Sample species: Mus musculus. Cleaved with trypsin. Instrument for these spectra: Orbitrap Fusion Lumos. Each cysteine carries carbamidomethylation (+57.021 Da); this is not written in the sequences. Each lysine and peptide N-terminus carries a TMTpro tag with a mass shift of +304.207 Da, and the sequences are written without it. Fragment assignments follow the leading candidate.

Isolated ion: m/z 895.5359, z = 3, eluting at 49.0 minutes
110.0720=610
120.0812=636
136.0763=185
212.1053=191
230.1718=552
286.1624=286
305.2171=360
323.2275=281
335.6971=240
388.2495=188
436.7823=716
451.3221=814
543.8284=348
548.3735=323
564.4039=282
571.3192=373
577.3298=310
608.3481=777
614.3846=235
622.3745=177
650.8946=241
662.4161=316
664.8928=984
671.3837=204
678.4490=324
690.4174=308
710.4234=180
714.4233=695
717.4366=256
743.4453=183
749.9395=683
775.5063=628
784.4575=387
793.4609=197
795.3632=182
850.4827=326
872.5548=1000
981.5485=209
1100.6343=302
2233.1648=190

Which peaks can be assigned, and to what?
451.3221,y1 +K
564.4039,y2 +L
678.4490,y3 +N
775.5063,y4 +P
388.2495,y4^2
872.5548,y5 +P
436.7823,y5^2
543.8284,b4^2
608.3481,b5^2 +E
664.8928,b6^2 +L
714.4233,b7^2 +V
749.9395,b8^2 +A
793.4609,b9^2 +S
850.4827,b10^2 +N
784.4575,b9-18^2
212.1053,int. PN
120.0812,immonium F
305.2171,cleaved tag

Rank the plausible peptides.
{"SKFDELVASNLPPNLK": "99%"}

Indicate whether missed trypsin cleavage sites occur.
The chain stayed uncut after K2, which makes 1.

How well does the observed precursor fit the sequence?
Error in ppm: +4.8 (calculated m/z 895.5316).

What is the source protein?
Large ribosomal subunit protein mL50 (Mrpl50, Q8VDT9), residues 139 to 154.